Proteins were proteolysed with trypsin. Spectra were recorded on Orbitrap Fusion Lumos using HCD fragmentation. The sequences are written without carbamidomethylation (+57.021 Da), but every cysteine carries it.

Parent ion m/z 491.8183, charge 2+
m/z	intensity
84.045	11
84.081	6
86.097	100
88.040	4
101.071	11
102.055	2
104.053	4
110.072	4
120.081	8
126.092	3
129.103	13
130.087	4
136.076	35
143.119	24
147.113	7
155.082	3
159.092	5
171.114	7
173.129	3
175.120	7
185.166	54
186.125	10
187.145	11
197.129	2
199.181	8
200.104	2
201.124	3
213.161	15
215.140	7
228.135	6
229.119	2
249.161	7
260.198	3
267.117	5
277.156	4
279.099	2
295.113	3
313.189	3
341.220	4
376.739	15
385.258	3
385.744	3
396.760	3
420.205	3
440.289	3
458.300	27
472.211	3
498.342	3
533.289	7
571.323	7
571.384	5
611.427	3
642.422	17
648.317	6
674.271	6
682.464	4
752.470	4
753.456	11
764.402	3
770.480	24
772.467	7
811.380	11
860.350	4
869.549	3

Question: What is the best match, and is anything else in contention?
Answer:
#1 IVQALPTIK (prob. 99%)

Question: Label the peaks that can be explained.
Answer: immonium Q-NH3 (84.045); immonium K-NH3 (84.081); immonium L/I (86.097); immonium Q (101.071); y1-H2O (129.103); y1-NH3 (130.087); y1 (147.113); a2 (185.166); int(TI-CO) (187.145); int(TI-H2O) (197.129); int(QA) (200.104); b2 (213.161); int(TI) (215.140); int(VQ) (228.135); y2 (260.198); int(QAL) (313.189); b3 (341.220); y7-H2O²⁺ (376.739); y7²⁺ (385.744); y4-H2O (440.289); y4 (458.300); y5 (571.384); y6 (642.422); y7-H2O (752.470); y7-NH3 (753.456); y7 (770.480); y8 (869.549)
Likely also present: AVYDLMNR, charge 2, m/z 491.24; its peaks: b2 (171.114); y1 (175.120); y3 (420.205); y4 (533.289); y5 (648.317); y6 (811.380)